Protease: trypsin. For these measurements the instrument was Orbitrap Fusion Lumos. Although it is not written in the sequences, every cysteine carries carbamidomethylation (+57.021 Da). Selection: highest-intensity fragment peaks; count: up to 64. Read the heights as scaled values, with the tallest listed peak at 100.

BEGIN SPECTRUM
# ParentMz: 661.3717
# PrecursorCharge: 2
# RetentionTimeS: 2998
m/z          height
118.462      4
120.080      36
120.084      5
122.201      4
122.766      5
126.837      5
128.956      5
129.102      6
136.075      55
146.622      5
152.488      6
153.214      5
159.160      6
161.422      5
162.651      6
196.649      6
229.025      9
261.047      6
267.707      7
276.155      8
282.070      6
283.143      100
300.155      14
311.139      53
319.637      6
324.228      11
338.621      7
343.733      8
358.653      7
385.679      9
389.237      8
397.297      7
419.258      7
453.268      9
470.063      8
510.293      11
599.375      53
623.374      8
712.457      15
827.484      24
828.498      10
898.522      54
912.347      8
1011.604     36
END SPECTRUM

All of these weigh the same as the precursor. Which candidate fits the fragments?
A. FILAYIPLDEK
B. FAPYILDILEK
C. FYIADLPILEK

C, peptide FYIADLPILEK. Matching the b and y ions to the spectrum gives 1 for A, 2 for B and 8 for C.

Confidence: 99%
Peak identities: 276.155 y2, 389.237 y3, 599.375 y5, 712.457 y6, 827.484 y7, 898.522 y8, 1011.604 y9, 311.139 b2, 129.102 y1-H2O, 283.143 a2, 300.155 IAD internal, 324.228 LPI internal, 453.268 PILE internal, 120.080 imm(F), 136.075 imm(Y)